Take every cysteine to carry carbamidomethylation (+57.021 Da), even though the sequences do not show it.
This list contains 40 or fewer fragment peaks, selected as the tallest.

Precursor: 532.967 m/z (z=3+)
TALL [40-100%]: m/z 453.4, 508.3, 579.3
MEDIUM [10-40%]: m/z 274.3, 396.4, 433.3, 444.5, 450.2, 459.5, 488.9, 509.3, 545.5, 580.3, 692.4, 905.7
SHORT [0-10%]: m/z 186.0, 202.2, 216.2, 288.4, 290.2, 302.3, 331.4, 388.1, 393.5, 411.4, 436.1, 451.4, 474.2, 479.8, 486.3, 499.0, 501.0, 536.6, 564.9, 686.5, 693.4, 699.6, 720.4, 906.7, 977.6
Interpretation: TPHQSQLLIAGYLR
How sure: 99%
Elemental formula: C72H117N21O20; Theoretical neutral mass: 1595.8784 Da; Matched intensity: 67%; Backbone bonds with an ion: 4 of 13; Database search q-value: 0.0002; Neutral mass: 1595.879 Da
Peak assignments: y2 (288.4), y5++ (290.2), y3-H2O (433.3), b8-H2O++ (444.5), b8++ (453.4), b9-H2O++ (501.0), y4 (508.3), y4 isotope (509.3), b10++ (545.5), b11-H2O++ (564.9), y5 (579.3), y5 isotope (580.3), y6 (692.4), y6 isotope (693.4), b8 (905.7), b8 isotope (906.7)

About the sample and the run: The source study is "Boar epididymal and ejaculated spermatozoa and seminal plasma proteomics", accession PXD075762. The sample under study is from Sus scrofa domesticus. Experimental condition: strain: Pietrain; material: epididymal spermatozoa; health: mature fertile; fraction: gel band 15; extract: SDS extraction, SDS-PAGE in-gel tryptic digest. Protease used: trypsin. Recorded with CID fragmentation (instrument: LTQ Orbitrap Velos). Fragment masses are of low resolution, good to about 0.5 m/z.